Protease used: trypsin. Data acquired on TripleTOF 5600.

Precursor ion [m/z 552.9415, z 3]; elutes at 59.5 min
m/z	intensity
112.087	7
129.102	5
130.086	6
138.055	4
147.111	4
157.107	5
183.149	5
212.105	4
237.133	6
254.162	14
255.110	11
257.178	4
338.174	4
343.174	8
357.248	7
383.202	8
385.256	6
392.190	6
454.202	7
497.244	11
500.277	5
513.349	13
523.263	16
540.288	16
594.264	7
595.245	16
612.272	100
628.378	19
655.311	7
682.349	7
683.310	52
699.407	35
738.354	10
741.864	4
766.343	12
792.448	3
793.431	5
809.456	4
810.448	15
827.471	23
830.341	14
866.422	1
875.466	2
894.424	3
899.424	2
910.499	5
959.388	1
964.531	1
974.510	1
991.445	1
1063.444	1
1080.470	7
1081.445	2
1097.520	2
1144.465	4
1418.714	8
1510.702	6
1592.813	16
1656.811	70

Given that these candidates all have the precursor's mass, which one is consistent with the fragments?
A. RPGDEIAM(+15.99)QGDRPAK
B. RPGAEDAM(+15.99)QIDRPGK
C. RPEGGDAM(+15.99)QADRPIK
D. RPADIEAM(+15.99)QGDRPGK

C. Matched b and y ions stand at 3 for A, 3 for B, 16 for C and 4 for D.

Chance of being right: 99%
Ions assigned:
112.087	imm(R-NH3)
129.102	y1-H2O
130.086	y1-NH3
147.111	y1
212.105	b4-NH3++
237.133	b2-NH3
254.162	b2
257.178	y4++
357.248	y3
383.202	b3
497.244	b5
513.349	y4
594.264	b6-H2O
595.245	b6-NH3
612.272	b6
628.378	y5
655.311	a7
683.310	b7
699.407	y6
766.343	b8-CH4SO
809.456	y7-H2O
810.448	y7-NH3
827.471	y7
830.341	b8
974.510	y8
1080.470	b11-CH4SO
1144.465	b11
1510.702	b14
1656.811	prec